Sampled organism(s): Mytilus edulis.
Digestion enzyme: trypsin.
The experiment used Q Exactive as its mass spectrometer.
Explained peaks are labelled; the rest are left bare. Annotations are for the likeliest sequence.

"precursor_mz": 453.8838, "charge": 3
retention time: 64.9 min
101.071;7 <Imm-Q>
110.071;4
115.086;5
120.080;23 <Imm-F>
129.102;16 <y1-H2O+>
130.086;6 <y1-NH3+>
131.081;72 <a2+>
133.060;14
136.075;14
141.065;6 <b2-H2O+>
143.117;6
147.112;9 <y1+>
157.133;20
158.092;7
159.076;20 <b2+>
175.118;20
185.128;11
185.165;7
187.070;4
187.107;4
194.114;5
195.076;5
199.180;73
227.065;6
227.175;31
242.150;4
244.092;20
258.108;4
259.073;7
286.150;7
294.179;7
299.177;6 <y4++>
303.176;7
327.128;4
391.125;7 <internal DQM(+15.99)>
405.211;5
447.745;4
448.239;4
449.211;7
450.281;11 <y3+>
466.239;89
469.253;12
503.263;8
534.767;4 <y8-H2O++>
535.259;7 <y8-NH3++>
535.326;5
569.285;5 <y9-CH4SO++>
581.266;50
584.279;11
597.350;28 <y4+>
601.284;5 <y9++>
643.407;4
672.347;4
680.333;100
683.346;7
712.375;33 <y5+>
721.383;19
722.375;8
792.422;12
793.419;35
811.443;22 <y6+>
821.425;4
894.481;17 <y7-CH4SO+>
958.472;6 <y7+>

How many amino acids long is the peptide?
11 amino acid residues.

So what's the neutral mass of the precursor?
1358.630 Da, from (m/z − 1.00728) × 3.

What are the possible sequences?
SADQM(+15.99)VDFFRK [0.99]
Probable second peptide in the scan: LLVDYGAR, 2+, precursor 453.76. Ions: y1+ 175.118, b2+ 227.175, y3+ 303.176, y4+ 466.239, y5+ 581.266, y6+ 680.333, y7+ 793.419